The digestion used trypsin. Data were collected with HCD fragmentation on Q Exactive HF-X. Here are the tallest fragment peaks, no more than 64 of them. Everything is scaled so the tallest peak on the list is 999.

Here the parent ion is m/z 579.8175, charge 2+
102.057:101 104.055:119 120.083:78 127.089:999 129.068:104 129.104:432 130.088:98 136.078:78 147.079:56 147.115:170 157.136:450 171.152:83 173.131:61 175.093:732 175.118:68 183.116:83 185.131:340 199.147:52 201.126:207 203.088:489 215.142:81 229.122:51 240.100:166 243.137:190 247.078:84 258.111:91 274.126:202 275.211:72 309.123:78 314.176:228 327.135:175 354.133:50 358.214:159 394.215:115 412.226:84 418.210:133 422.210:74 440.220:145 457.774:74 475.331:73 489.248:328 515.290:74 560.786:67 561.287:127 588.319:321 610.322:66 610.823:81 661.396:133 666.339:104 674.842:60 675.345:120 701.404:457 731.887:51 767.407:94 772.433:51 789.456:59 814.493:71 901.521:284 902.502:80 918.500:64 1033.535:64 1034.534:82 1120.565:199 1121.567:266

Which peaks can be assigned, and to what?
a1 at 102.06; y1 at 175.12; b2-H2O at 240.10; b2 at 258.11; b3-H2O at 327.14; y4 at 418.21; b4-H2O at 440.22; y5 at 489.25; y10++ at 515.29; y6 at 588.32; y7 at 701.40; y8 at 814.49; y9 at 901.52

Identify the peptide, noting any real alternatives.
EQSILVAGGER
Probability correct: 99%
Likely also present: AMAIEVSDEQGESLKK, 3+, precursor 578.97. Ions: y1 at 147.12; b2 at 203.09; b3 at 274.13; y2 at 275.21; y4 at 475.33; y6 at 661.40; y7 at 789.46; y8 at 918.50; y9 at 1033.54; y10 at 1120.57